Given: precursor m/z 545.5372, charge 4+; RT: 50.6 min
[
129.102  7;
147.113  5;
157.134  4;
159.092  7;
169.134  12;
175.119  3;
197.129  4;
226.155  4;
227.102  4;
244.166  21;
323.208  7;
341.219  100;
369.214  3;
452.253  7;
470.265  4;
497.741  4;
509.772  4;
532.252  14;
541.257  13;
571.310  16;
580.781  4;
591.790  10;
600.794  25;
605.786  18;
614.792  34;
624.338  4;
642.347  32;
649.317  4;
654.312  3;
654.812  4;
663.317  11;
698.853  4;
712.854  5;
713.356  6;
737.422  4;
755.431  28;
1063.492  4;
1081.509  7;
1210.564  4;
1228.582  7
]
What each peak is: 341.219 [y3] | 614.792 [b10²⁺] | 642.347 [y6] | 755.431 [y7] | 244.166 [y2] | 605.786 [b10-H2O²⁺] | 571.310 [y5] | 532.252 [b9-H2O²⁺] | 541.257 [b9²⁺] | 169.134 [internal-PV-CO] | 663.317 [b11²⁺] | 452.253 [y4-H2O] | 129.102 [y1-H2O] | 159.092 [imm. W] | 1081.509 [b9] | 1228.582 [b10] | 323.208 [y3-H2O] | 713.356 [b12²⁺ iso1] | 147.113 [y1] | 712.854 [b12²⁺] | 497.741 [b8²⁺] | 1063.492 [b9-H2O] | 737.422 [y7-H2O] | 226.155 [y2-H2O] | 624.338 [y6-H2O] | 1210.564 [b10-H2O] | 227.102 [b2-NH3] | 470.265 [y4] | 197.129 [internal-PV] | 654.812 [b11-H2O²⁺ iso1] | 369.214 [y7-H2O²⁺] | 654.312 [b11-H2O²⁺]
Proposed peptide: DKQWHLEGSFPVLATEPPK
ID confidence: confident
Mods: none; Formula: C101H151N25O29; Calculated mass: 2178.1110 Da; Mass error: +4.0 ppm; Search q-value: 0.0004; Protein match: Beta-crystallin B1 (CRYBB1, P53674); Precursor neutral mass: 2178.120 Da

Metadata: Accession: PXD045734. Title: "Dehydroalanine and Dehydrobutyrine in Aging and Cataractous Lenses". Species sampled: Homo sapiens. Lens regions homogenized and split into water-soluble, urea-soluble and urea-insoluble fractions; reduced, alkylated, trypsin-digested, STAGE-tip cleaned; nanoLC C18 90-min gradient, Q Exactive Plus, data-dependent HCD MS/MS. Conditions of this sample: material: lens fiber cells; extract: urea-insoluble fraction; lens region: cortex. The protease used was trypsin. Tandem mass spectra were obtained by HCD.